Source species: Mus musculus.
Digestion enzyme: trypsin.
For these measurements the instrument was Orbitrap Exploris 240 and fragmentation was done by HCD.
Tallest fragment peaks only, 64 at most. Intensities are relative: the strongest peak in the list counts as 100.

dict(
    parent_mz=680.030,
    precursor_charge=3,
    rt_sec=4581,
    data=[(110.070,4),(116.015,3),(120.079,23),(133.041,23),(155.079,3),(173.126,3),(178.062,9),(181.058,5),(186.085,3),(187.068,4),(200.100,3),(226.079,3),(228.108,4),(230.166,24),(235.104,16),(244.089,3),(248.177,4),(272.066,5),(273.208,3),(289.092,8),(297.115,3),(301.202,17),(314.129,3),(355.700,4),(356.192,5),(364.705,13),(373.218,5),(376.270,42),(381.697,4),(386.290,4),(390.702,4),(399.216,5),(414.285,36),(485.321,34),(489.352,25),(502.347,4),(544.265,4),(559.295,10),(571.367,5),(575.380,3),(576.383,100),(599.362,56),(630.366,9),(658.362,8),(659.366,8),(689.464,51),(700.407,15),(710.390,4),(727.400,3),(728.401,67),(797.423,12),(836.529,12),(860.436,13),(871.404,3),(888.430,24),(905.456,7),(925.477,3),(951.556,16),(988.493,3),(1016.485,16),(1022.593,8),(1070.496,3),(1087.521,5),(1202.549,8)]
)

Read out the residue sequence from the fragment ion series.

The neutral mass of the precursor (m/z 680.030, 3+) is 2037.068 Da.

y ions, from the C-terminus, starting at water plus a proton (19.018):
y1 376.270: +357.252 = K(+229.16)
y2 489.352: +113.082 = L/I
y3 576.383: +87.031 = S
y4 689.464: +113.081 = L/I
y5 836.529: +147.065 = F
y6 951.556: +115.027 = a mass that would fit D
y7 1022.593: +71.037 = A
Remaining mass between the last y ion and MH+: 1015.48 = residues left unassigned

b ladder from the N-terminus, baseline proton = 1.007:
b1 301.202: +300.195 = A with the terminal +229.16
b2 414.285: +113.083 = L/I
b3 485.321: +71.036 = A
b4 599.362: +114.041 = N
b5 728.401: +129.039 = E
b6 888.430: +160.029 = C(+57.02)
b7 1016.485: +128.055 = Q
b8 1087.521: +71.036 = A
b9 1202.549: +115.028 = a mass that would fit D

Partial sequence: [TMT6plex]-ALANEC[Carbamidomethyl]QA[gap 115.028]FLSLK[TMT6plex]. I and L are not distinguished.

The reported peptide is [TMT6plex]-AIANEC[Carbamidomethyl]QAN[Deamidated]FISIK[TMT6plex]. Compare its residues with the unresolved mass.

N[Deamidated] weighs 115.027, for the gap of 115.028.
Total: 2037.097 Da calculated, 2037.068 Da from the precursor.

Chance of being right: 0.99
Peak annotations:
imm F	120.079
imm C(cam)	133.041
internal-AN	186.085
internal-AN[Deamidated]	187.068
internal-QA	200.100
internal-NE-18	226.079
whole tag	230.166
internal-NE	244.089
a_1	273.208
internal-C[Carbamidomethyl]Q	289.092
b_1	301.202
y_1	376.270
a_2	386.290
b_2	414.285
b_3	485.321
y_2	489.352
a_4	571.367
y_3	576.383
b_4	599.362
y_4	689.464
a_5	700.407
b_5-18	710.390
b_5	728.401
y_5	836.529
y_13-18^2	860.436
b_6-17	871.404
b_6	888.430
y_6	951.556
a_7	988.493
b_7	1016.485
y_7	1022.593
b_8-17	1070.496
b_8	1087.521
b_9	1202.549